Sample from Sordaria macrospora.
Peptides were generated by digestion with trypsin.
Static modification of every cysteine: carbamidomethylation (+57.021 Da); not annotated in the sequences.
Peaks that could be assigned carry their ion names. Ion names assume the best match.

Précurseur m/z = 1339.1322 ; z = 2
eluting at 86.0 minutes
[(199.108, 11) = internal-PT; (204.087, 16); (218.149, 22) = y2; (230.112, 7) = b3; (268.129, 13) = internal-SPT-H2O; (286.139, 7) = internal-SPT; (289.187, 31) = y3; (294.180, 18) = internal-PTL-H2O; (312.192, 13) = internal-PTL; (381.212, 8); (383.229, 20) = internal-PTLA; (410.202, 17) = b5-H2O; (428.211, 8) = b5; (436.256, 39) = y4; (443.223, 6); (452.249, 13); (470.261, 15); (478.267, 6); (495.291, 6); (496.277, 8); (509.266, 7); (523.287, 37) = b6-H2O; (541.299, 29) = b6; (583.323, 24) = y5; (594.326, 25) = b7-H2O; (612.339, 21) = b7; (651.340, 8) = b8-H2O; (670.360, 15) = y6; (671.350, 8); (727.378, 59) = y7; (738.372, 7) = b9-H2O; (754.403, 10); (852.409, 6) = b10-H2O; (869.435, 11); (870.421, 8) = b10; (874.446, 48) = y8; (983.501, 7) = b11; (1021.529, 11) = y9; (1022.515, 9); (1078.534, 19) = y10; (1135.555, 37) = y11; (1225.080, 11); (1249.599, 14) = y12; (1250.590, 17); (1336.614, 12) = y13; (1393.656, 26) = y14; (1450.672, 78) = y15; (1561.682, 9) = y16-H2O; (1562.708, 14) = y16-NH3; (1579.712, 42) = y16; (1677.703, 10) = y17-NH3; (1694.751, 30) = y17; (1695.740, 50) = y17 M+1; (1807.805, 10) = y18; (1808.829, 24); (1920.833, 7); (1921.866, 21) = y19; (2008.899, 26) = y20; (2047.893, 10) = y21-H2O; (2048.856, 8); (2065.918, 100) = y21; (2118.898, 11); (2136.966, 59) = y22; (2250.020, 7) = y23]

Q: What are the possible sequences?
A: AASPTLAGSNLDEGGSNGGFFGSFFAAK
Conf.: high
Runners-up: none close

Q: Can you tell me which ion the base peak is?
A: m/z 2065.918 is due to y21, that is, the last 21 residues (GSNLDEGGSNGGFFGSFFAAK), charge 1+.

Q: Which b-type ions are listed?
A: b3, b5, b6, b7, b10 and b11.

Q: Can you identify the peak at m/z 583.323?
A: The peak at m/z 583.323 belongs to y5, i.e. the last 5 residues (FFAAK), charge 1+.

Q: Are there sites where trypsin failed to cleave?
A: No missed sites.